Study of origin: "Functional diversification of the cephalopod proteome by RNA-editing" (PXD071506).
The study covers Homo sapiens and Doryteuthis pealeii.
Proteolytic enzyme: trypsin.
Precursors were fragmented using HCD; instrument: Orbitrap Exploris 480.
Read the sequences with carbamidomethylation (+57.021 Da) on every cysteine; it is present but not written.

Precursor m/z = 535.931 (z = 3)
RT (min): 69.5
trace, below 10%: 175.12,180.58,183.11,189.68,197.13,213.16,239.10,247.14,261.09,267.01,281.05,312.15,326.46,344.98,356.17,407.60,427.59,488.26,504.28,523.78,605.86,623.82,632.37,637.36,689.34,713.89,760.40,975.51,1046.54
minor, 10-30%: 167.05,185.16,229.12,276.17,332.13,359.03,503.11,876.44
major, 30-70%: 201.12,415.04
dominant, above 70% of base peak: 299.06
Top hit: DIMEAAVEDKLDTR 0.99
PTMs: none
Elemental formula: C66H112N18O26S
Share of listed intensity explained: 38%
From protein: Sec1-like protein (O62547)
Position in protein: 486-499
Identified fragments: 175.12 (y1), 201.12 (a2), 229.12 (b2), 276.17 (y2), 332.13 (internal MEA), 488.26 (y8^2), 504.28 (y4), 523.78 (y9^2), 623.82 (y11^2), 632.37 (y5), 689.34 (y12^2), 876.44 (y7), 975.51 (y8), 1046.54 (y9)